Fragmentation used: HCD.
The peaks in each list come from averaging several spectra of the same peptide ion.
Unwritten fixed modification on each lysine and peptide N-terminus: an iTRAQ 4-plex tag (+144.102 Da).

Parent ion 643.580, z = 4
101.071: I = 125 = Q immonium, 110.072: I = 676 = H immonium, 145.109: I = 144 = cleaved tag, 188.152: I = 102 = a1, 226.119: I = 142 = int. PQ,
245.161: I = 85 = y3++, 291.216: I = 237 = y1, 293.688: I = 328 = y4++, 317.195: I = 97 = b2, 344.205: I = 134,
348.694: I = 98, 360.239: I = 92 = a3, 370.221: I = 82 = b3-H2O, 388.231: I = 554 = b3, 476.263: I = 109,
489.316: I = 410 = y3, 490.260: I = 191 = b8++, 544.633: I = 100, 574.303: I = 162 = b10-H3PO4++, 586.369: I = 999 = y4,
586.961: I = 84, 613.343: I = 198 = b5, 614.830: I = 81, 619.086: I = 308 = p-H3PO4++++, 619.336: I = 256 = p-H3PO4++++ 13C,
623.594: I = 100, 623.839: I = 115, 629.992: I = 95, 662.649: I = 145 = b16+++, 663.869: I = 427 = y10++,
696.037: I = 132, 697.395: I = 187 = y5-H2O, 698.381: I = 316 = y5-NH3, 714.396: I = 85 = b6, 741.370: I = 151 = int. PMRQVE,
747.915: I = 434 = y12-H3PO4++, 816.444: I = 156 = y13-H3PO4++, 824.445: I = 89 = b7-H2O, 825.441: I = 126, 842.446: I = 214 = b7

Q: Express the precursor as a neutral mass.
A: Subtract 1.00728 from the m/z and multiply the result by 4: 2570.291 Da.

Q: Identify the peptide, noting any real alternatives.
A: ATAPQTQHVS(ph)PMRQVEPPTK, confident, 99%

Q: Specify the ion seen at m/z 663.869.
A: That peak, m/z 663.869, is y10++: the last 10 residues (PMRQVEPPTK), charge 2+.

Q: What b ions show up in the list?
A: b2, b3, b5, b6, b7, b8 and b16.